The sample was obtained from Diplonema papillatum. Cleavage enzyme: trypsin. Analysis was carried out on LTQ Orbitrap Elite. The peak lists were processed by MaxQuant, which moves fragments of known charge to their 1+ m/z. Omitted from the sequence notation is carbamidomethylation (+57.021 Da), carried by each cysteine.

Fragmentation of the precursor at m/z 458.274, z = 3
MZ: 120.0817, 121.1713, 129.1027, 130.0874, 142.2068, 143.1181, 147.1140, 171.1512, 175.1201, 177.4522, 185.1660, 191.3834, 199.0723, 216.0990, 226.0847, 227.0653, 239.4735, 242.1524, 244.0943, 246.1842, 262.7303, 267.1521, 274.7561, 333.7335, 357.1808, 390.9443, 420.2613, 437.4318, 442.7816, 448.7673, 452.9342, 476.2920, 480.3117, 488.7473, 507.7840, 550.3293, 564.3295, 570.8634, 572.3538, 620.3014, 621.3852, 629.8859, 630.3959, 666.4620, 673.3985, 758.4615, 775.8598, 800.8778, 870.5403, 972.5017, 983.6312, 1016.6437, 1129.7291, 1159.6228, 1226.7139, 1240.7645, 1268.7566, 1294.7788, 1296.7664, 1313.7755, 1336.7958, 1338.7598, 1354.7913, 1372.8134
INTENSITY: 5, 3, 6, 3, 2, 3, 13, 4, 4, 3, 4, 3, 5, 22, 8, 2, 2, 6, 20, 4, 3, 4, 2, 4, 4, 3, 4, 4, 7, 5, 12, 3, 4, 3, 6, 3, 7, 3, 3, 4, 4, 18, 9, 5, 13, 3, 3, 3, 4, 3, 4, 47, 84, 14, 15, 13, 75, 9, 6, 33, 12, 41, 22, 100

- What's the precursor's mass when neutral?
  1371.800 Da, obtained as 3 × (m/z − 1.00728).

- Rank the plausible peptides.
  NELGHRPPLLVK
Match confidence: secure, 99%
Not ruled out: none

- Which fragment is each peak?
  m/z 147.1140: y1
m/z 246.1842: y2
m/z 666.4620: y6
m/z 333.7335: y6²⁺
m/z 480.3117: y8²⁺
m/z 1016.6437: y9
m/z 1129.7291: y10
m/z 629.8859: y11²⁺
m/z 420.2613: y11³⁺
m/z 244.0943: b2
m/z 357.1808: b3
m/z 507.7840: b9²⁺
m/z 564.3295: b10²⁺
m/z 1226.7139: b11
m/z 129.1027: y1-H2O
m/z 130.0874: y1-NH3
m/z 1240.7645: y11-H2O
m/z 621.3852: y11-NH3²⁺
m/z 226.0847: b2-H2O
m/z 227.0653: b2-NH3
m/z 216.0990: a2
m/z 1372.8134: precursor